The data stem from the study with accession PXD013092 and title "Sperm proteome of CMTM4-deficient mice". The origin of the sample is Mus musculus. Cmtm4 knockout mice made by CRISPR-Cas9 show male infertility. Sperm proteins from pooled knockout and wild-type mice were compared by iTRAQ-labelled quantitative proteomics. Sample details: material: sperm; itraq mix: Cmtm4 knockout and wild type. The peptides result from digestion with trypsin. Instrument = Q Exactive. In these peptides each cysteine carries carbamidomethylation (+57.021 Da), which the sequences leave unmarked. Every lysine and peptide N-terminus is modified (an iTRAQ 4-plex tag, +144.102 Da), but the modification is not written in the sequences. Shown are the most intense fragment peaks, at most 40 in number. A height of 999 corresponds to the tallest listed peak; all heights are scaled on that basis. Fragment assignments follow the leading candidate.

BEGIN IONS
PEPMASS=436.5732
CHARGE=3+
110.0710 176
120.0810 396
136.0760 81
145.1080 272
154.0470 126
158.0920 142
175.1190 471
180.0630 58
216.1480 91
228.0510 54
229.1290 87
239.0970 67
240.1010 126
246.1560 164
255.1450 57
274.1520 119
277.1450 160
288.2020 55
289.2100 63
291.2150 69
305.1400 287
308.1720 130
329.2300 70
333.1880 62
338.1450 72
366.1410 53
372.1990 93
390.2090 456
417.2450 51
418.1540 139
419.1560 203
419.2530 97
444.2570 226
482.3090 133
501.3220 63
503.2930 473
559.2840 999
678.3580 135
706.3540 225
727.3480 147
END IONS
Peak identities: 175.12 (y1+ +R) | 246.16 (y2+ +A) | 333.19 (y3+ +S) | 390.21 (y4+ +G) | 503.29 (y5+ +L) | 216.15 (b1+ +A) | 329.23 (b2+ +L) | 444.26 (b3+ +D) | 559.28 (b4+ +D) | 706.35 (b5+ +F) | 158.09 (y1-NH3+) | 229.13 (y2-NH3+) | 372.20 (y4-H2O+) | 678.36 (a5+) | 120.08 (Imm-F) | 145.11 (intact tag)
Likeliest peptide: ALDDFVLGSAR - 0.99
Modified residues: only the fixed ones; Precursor error: -1.9 ppm; Matched intensity: 63%; Observed mass: 1306.698 Da